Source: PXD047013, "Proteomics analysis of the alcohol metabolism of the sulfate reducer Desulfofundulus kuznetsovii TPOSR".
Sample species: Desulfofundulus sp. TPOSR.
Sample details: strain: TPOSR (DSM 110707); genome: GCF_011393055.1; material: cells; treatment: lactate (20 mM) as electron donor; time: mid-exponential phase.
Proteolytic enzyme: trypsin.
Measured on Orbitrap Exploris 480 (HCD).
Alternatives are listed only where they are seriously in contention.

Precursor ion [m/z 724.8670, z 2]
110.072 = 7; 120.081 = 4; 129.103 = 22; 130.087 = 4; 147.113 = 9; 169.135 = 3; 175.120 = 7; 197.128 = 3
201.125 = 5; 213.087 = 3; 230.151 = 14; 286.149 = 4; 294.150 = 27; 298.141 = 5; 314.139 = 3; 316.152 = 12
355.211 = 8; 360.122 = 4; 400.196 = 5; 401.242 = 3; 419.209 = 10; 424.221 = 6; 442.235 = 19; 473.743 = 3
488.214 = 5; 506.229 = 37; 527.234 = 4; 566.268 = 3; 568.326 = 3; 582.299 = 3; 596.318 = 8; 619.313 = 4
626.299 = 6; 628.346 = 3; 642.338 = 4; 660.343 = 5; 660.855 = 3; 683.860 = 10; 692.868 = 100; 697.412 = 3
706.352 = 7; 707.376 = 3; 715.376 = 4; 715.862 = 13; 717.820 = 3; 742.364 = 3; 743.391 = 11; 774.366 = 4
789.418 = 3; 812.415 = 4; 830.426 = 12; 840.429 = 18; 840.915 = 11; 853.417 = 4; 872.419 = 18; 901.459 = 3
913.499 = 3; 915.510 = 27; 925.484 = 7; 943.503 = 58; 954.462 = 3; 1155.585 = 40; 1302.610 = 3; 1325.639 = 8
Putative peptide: ERNPVFSLPDM(ox)K
ID confidence: very strong, 99%
Modifications: oxidation on M11
Chemical formula: C63H101N17O20S
Precursor mass error: +4.5 ppm
Intensity explained: 73%
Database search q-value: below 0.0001
Protein: sulfate adenylyltransferase (SAMN02745219_03055, A0A1M6L4S9)
Protein positions: 408-419
Observed mass: 1447.719 Da
Interpreted peaks: 147.113 (y1); 294.150 (y2); 506.229 (y4); 619.313 (y5); 706.352 (y6); 853.417 (y7); 582.299 (y10++); 660.343 (y11++); 286.149 (b2); 400.196 (b3); 596.318 (b5); 743.391 (b6); 830.426 (b7); 943.503 (b8); 1155.585 (b10); 1302.610 (b11); 129.103 (y1-H2O); 130.087 (y1-NH3); 230.151 (y2-CH4SO); 442.235 (y4-CH4SO); 488.214 (y4-H2O); 789.418 (y7-CH4SO); 628.346 (y11-CH4SO++); 812.415 (b7-H2O); 925.484 (b8-H2O); 568.326 (a5); 915.510 (a8); 692.868 (precursor-CH4SO++); 715.862 (precursor-H2O++); 169.135 (internal PV-CO); 197.128 (internal PV); 201.125 (internal SL); 213.087 (internal PD); 360.122 (internal PDM(ox)); 120.081 (Imm-F)